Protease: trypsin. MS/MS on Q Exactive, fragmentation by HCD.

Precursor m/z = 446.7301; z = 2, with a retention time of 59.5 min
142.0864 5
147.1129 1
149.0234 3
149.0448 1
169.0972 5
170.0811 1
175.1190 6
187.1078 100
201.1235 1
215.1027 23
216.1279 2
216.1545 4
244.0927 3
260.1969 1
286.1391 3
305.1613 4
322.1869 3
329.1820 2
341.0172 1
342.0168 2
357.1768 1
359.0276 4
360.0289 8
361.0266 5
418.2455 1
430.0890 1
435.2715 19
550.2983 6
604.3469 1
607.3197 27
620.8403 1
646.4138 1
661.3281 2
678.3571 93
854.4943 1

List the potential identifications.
{"DVAGDIFR": "very strong, 99%"}

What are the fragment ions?
175.12 is y1, 322.19 is y2, 435.27 is y3, 550.30 is y4, 607.32 is y5, 678.36 is y6, 215.10 is b2, 286.14 is b3, 305.16 is y2-NH3, 418.25 is y3-NH3, 661.33 is y6-NH3, 187.11 is a2, 244.09 is int. AGD, 357.18 is int. AGDI

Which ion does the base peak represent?
At m/z 187.1078: a2, corresponding to the first 2 residues (DV), charge 1+, minus CO.

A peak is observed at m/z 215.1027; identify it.
m/z 215.1027 corresponds to b2, i.e. the first 2 residues (DV), charge 1+.

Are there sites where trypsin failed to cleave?
The peptide contains none.

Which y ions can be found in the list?
y1, y2, y3, y4, y5 and y6.